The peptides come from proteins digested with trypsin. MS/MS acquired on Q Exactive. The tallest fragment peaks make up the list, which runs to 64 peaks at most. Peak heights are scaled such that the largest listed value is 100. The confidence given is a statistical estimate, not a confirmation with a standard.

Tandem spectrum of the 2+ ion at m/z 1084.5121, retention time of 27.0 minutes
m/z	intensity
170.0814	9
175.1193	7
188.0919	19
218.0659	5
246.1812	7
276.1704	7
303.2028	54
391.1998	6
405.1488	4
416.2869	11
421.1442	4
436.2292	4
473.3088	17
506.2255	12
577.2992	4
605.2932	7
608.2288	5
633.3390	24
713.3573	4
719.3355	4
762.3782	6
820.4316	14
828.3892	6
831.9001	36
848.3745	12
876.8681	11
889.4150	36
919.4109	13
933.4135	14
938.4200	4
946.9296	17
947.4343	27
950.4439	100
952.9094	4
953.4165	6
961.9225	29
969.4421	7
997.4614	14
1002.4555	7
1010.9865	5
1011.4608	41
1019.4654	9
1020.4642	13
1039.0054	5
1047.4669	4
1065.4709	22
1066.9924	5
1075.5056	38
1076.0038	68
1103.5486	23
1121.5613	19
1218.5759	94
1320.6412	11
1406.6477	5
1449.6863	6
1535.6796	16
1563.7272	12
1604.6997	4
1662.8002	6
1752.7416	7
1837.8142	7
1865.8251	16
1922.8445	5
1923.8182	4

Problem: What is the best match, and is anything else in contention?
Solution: FKDDVNEVRN(+0.98)GMEC(+57.02)GIGVK, secure

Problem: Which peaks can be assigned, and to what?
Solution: y9 (950.4439), b10 (1218.5759), prec-NH3^2 (1076.0038), y3 (303.2028), b18^2 (1011.4608), prec-H2O^2 (1075.5056), y16^2 (889.4150), y15^2 (831.9001), b17^2 (961.9225), y17^2+i (947.4343), y6 (633.3390), b9 (1103.5486), y10 (1065.4709), y17^2 (946.9296), y5 (473.3088), b16 (1865.8251), b13 (1535.6796), b16^2 (933.4135), b4 (506.2255), y14 (1563.7272), b7 (848.3745), b15^2 (876.8681), y12 (1320.6412), y4 (416.2869), b2 (276.1704), b5 (605.2932), y2 (246.1812), b18-H2O^2 (1002.4555), a16 (1837.8142), b15 (1752.7416), y7 (762.3782), b3 (391.1998), b17-NH3^2 (953.4165), y13 (1449.6863), y15 (1662.8002), b12 (1406.6477), b17 (1922.8445), b6 (719.3355), y10-H2O (1047.4669), a5 (577.2992), b17+i (1923.8182), b17-H2O^2 (952.9094), y17-NH3^2 (938.4200)

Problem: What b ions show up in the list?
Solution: b2, b3, b4, b5, b6, b7, b9, b10, b12, b13, b15, b16, b17 and b18.

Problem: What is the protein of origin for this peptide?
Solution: Translation initiation factor IF-2 (infB, Q7MYY7), residues 867 to 885.

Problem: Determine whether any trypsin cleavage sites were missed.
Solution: Missed cleavage count: 2; located after K2 and R9.